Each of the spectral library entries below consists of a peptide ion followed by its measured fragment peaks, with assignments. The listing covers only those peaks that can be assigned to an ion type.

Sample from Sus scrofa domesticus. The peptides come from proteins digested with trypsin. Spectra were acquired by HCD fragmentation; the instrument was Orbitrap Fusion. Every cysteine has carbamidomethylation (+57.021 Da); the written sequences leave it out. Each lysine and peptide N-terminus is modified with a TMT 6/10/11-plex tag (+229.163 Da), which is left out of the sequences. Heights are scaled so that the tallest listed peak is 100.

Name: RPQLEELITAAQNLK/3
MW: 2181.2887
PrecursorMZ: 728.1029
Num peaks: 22
101.0709 6 imm(Q)
173.0919 6 int. TA
230.1699 64 intact tag
376.2753 100 y1
427.2575 11 b5 2+
489.3591 28 y2
491.7788 50 b6 2+
548.3210 56 b7 2+
603.4009 33 y3
604.8621 27 b8 2+
646.3806 38 b9-H2O 2+
681.8983 7 b10-H2O 2+
690.9038 11 b10 2+
714.4334 12 y4-NH3
726.4225 8 b11 2+
731.4579 17 y4
802.4948 17 y5
873.5314 11 y6
974.5762 11 y7
982.5482 20 b6
1067.6372 5 a7
1095.6296 16 b7
Confidence: 99%

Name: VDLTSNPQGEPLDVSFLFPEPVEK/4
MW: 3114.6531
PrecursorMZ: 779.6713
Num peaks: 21
102.0551 18 imm(E)
120.0806 99 imm(F)
230.1700 60 intact tag
326.1711 71 int. PLD
351.2230 32 y4 2+
376.2756 86 y1
444.2659 22 b2
505.3184 63 y2
557.3512 25 b3
604.3872 21 y3
658.3975 21 b4
701.4393 100 y4
727.4202 15 b5-H2O
745.4286 23 b5
831.4760 20 a6
841.4618 22 b6-H2O
859.4719 79 b6
927.5341 86 y6
956.5246 29 b7
1270.6494 19 b10
1271.6530 23 y21-NH3 2+
Confidence: 99%